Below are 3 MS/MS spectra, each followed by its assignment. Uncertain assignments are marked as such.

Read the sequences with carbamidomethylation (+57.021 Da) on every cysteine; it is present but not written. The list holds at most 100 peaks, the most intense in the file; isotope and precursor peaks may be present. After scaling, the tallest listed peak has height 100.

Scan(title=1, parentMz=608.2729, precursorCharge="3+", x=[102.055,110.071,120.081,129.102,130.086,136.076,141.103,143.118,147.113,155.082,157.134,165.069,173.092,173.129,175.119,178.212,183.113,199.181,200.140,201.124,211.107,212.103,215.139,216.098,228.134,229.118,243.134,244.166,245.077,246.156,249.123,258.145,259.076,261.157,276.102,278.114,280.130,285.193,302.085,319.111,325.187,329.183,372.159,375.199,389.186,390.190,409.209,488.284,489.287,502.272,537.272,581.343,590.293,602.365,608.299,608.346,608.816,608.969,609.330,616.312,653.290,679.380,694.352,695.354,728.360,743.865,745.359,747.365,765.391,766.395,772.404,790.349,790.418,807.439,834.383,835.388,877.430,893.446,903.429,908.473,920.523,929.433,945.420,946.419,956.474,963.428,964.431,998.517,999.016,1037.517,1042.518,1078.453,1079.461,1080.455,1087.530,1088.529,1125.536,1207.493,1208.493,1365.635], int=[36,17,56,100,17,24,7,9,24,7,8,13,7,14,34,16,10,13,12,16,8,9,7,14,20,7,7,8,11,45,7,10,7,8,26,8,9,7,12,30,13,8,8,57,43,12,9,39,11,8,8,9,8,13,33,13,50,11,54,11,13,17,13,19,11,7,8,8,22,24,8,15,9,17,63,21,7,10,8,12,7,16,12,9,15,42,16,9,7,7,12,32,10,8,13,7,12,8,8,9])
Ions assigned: 175.119 is y1, 246.156 is y2, 375.199 is y3, 488.284 is y4, 243.134 is b2, 834.383 is b7, 102.055 is a1, 215.139 is a2, 136.076 is Y immonium, 489.287 is y4 iso1, 835.388 is b7 iso1
Likeliest peptide: EIEIYGENGS[Phospho]YLEAR
Posterior probability: 40%
Other candidates: EIEIYGENGSY[Phospho]LEAR (prob. 30%); EIEIY[Phospho]GENGSYLEAR (prob. 25%)

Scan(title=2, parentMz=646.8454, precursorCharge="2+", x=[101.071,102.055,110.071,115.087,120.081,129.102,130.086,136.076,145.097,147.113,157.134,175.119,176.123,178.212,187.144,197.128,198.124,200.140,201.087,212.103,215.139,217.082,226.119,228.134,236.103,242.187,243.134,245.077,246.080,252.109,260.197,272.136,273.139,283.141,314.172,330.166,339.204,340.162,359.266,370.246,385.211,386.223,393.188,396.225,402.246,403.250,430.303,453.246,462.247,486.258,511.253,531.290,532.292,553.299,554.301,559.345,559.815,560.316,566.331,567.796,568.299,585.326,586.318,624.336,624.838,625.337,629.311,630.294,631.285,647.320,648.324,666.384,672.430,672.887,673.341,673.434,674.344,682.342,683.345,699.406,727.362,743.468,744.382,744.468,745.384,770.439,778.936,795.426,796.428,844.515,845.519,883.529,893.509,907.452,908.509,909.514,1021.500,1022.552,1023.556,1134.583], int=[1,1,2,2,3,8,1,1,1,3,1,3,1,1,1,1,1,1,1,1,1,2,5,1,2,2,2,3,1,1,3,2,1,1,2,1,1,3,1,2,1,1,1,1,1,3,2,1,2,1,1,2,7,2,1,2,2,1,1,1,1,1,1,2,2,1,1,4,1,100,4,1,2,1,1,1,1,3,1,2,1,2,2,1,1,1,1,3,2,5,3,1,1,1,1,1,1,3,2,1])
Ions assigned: no assignments
Likeliest peptide: not identified

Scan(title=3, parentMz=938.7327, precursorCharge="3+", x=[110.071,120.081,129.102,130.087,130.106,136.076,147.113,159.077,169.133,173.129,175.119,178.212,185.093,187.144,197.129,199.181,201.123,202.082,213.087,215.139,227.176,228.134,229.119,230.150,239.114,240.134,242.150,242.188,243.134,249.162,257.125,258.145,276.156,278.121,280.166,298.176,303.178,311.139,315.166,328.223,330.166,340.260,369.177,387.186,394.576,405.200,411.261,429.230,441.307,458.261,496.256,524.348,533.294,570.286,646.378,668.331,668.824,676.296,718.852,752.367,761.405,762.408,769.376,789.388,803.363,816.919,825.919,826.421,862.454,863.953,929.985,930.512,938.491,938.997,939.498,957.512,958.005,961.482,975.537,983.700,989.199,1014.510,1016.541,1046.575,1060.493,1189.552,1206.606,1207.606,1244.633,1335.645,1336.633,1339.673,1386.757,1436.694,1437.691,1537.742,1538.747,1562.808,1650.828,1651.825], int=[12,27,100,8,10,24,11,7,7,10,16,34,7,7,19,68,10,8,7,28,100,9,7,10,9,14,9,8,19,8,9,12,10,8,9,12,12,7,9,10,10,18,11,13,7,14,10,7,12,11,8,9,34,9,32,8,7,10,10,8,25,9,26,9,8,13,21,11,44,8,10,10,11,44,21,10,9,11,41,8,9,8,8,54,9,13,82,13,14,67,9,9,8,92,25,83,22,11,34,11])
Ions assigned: no assignments
Likeliest peptide: no confident match

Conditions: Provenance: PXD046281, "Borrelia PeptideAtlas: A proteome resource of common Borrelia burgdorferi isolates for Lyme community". This one is from Borreliella burgdorferi. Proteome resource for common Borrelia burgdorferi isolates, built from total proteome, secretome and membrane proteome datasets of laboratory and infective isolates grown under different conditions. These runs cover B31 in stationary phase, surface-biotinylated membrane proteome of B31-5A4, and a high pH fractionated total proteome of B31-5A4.